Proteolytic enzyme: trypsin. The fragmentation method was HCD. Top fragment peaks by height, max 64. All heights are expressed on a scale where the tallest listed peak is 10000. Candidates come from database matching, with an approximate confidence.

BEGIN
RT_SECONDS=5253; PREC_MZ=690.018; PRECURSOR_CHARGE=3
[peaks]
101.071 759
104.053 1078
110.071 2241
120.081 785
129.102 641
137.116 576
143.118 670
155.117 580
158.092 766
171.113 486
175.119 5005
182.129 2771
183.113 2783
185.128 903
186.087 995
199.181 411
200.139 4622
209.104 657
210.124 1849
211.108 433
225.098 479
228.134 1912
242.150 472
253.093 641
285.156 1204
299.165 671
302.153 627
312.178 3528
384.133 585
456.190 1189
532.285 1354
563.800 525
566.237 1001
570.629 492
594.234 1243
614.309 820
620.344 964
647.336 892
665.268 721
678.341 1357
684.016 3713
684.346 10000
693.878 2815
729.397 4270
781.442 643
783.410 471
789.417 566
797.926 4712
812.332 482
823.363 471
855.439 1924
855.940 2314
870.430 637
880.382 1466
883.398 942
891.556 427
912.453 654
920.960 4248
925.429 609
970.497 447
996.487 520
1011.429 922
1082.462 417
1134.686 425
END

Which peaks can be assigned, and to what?
y1 175.12, y2 312.18, y4++ 299.17, y9++ 563.80, y10++ 620.34, y11++ 693.88, y12++ 729.40, y13++ 797.93, y14++ 855.44, y14+++ 570.63, y15++ 920.96, y15+++ 614.31, y16++ 970.50, y16+++ 647.34, b2 228.13, y1-NH3 158.09, y7-NH3 883.40, y8-NH3 996.49, y13-NH3++ 789.42, y15-NH3++ 912.45, b2-H2O 210.12, b2-NH3 211.11, b4-H2O 456.19, b5-NH3 594.23, b6-NH3 665.27, b7-NH3 812.33, b8-NH3 925.43, b15-NH3++ 870.43, a1 101.07, a2 200.14, precursor-H2O+++ 684.02, precursor-NH3+++ 684.35, internal HA 209.10, internal DH-CO 225.10, internal DH 253.09, internal MDH 384.13, imm M 104.05, imm H 110.07, imm F 120.08, y14++ isotope 855.94

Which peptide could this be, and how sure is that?
1. QVMDHAFLLLSSEREHR 99%